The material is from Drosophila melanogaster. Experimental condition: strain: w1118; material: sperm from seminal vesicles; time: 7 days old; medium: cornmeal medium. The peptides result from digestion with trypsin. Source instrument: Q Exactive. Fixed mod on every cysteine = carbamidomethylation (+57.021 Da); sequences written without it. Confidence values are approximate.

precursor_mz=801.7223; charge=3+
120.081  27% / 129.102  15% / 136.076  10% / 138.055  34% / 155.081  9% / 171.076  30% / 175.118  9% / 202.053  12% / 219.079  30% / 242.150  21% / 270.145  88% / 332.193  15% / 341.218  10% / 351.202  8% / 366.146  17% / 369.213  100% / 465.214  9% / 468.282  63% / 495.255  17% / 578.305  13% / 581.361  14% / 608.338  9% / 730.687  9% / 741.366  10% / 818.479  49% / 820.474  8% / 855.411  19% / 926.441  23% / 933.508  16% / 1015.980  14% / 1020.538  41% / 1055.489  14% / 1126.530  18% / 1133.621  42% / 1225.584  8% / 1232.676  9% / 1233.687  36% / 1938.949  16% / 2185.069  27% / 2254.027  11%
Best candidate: AM[+15.9949]FVIDLDKEVAEANYQFQR
Estimated probability: 99%
Modified residues: oxidation on M2; Formula: C107H163N27O34S; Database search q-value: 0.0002; Neutral mass: 2402.145 Da; Stretches of unproven order: A1-M2, D6-E10, Y16-Q19
Peak labels:
  175.118 y1 +R
  741.366 y5
  855.411 y6 +N
  926.441 y7 +A
  1055.489 y8 +E
  1126.530 y9 +A
  1225.584 y10 +V
  1938.949 y16
  2185.069 y18 +FV
  219.079 b2 +AM[+15.9949]
  366.146 b3 +F
  465.214 b4 +V
  578.305 b5 +I
  155.081 b2-CH4SO
  120.081 imm. F
  136.076 imm. Y